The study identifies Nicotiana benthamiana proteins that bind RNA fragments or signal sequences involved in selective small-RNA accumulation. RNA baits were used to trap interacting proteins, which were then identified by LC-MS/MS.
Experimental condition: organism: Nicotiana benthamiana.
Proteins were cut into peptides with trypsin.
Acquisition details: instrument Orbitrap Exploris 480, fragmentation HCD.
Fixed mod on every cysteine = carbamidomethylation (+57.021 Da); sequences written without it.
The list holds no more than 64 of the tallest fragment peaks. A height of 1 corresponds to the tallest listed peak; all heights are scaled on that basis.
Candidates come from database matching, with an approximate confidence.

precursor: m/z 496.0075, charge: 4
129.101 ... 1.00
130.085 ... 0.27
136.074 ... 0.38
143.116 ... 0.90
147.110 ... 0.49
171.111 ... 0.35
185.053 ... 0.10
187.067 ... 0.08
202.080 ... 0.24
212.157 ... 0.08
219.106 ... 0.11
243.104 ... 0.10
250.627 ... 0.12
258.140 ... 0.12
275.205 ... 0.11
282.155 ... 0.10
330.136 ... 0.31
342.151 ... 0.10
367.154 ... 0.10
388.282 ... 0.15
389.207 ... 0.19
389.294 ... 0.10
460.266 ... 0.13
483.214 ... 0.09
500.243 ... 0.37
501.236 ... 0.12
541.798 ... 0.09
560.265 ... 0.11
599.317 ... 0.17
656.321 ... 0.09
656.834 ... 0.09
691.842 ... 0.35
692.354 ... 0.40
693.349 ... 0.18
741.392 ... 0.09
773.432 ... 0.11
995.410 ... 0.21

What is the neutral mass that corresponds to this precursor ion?
Using (m/z − 1.00728) × 4, the mass is 1980.001 Da.

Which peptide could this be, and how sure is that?
AVSNQVADNYYRPDLKK
Estimated confidence: very strong
Other candidates: none found

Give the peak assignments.
| m/z | ion |
|---|---|
| 129.101 | y1-H2O |
| 130.085 | y1-NH3 |
| 136.074 | Y immonium |
| 143.116 | a2 |
| 147.110 | y1 |
| 171.111 | b2 |
| 187.067 | AD internal |
| 202.080 | SN internal |
| 243.104 | NQ internal |
| 258.140 | b3 |
| 275.205 | y2 |
| 330.136 | SNQ internal |
| 388.282 | y3 |
| 460.266 | y7++ |
| 483.214 | b5-NH3 |
| 500.243 | b5 |
| 541.798 | y8++ |
| 599.317 | b6 |
| 656.321 | y10++ |
| 691.842 | y11++ |
| 741.392 | y12++ |